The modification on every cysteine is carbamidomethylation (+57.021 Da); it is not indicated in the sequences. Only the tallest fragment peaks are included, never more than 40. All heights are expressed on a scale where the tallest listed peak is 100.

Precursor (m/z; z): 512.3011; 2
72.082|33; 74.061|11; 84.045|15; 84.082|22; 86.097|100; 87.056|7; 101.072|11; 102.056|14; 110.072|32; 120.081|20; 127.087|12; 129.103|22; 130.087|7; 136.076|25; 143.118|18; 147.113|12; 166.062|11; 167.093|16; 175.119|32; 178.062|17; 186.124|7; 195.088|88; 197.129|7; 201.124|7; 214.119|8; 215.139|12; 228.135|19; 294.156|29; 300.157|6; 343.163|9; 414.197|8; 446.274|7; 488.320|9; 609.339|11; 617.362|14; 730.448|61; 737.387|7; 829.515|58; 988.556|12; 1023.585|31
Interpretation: GHVLELISR (very high, 99%)
Modifications: none
Calculated mass: 1022.5873 Da
Intensity explained: 60%
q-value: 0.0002
Protein match: Glycoside hydrolase family 88 protein (HWQ14_08635, A0A7H8UDX1)
Position in protein: 31-39
Order not fixed by the main ion series: G1-H2, L6-S8
Assignments:
72.082|33 "immonium V"; 74.061|11 "unassigned"; 84.045|15 "immonium E-18"; 84.082|22 "unassigned"; 86.097|100 "immonium L/I"; 87.056|7 "unassigned"; 101.072|11 "unassigned"; 102.056|14 "immonium E"; 110.072|32 "immonium H"; 120.081|20 "unassigned"; 127.087|12 "unassigned"; 129.103|22 "unassigned"; 130.087|7 "unassigned"; 136.076|25 "unassigned"; 143.118|18 "unassigned"; 147.113|12 "unassigned"; 166.062|11 "unassigned"; 167.093|16 "a2"; 175.119|32 "y1"; 178.062|17 "unassigned"; 186.124|7 "unassigned"; 195.088|88 "b2"; 197.129|7 "unassigned"; 201.124|7 "IS internal"; 214.119|8 "unassigned"; 215.139|12 "unassigned"; 228.135|19 "unassigned"; 294.156|29 "b3"; 300.157|6 "unassigned"; 343.163|9 "unassigned"; 414.197|8 "unassigned"; 446.274|7 "unassigned"; 488.320|9 "y4"; 609.339|11 "unassigned"; 617.362|14 "y5"; 730.448|61 "y6"; 737.387|7 "unassigned"; 829.515|58 "y7"; 988.556|12 "unassigned"; 1023.585|31 "unassigned"

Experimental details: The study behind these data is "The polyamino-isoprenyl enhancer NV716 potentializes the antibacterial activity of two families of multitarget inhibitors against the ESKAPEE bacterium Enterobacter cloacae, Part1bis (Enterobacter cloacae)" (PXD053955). The sample under study is from Enterobacter cloacae. Experimental condition: strain: ATCC 23355; material: cell lysate; extract: streptavidin enrichment of click-labelled proteins. Digested with trypsin. Note that the instrument was Q Exactive Plus. Charge deconvolution was applied to those fragments whose charge was readable.